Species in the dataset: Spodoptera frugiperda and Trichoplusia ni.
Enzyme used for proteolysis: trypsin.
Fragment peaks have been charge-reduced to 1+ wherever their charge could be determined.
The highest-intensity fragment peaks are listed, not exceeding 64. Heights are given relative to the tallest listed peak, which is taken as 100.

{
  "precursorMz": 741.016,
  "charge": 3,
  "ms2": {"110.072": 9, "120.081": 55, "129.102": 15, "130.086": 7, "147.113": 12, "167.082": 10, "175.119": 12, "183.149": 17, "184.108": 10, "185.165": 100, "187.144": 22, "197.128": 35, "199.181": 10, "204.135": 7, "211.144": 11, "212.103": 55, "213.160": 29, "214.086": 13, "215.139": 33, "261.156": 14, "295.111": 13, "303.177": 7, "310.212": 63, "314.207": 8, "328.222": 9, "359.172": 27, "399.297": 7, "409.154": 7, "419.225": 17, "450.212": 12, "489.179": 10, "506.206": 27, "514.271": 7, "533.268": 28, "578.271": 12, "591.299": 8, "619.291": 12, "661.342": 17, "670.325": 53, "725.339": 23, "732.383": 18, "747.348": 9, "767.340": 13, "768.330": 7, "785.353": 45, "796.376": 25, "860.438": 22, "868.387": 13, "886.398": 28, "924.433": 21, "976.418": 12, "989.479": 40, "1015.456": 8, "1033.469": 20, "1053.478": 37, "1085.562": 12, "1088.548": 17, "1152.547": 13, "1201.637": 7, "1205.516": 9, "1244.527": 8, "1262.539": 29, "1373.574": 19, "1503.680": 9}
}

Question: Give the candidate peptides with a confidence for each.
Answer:
- VIPNFM[+15.9949]LQGGDFTN[+0.9840]HNGTGGK, probability 0.98

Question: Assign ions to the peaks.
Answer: Imm-H at 110.072, Imm-F at 120.081, y_1-H2O+ at 129.102, y_1-NH3+ at 130.086, y_1+ at 147.113, IP-CO internal at 183.149, PN-CO internal at 184.108, a_2+ at 185.165, y_2+ at 204.135, IP internal at 211.144, PN internal at 212.103, b_2+ at 213.160, y_3+ at 261.156, FM[+15.9949] internal at 295.111, b_3+ at 310.212, PNF internal at 359.172, NFM[+15.9949] internal at 409.154, y_5+ at 419.225, PNFM[+15.9949] internal at 506.206, y_6+ at 533.268, PNFM[+15.9949]L internal at 619.291, y_7+ at 670.325, PNFM[+15.9949]LQ internal at 747.348, y_8-H2O+ at 767.340, y_8-NH3+ at 768.330, y_8+ at 785.353, y_9-H2O+ at 868.387, y_9+ at 886.398, y_10-H2O+ at 1015.456, y_10+ at 1033.469, y_12+ at 1205.516, y_13-H2O+ at 1244.527, y_13+ at 1262.539, y_14-NH3+ at 1373.574, y_15+ at 1503.680

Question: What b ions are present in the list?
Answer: b2 and b3.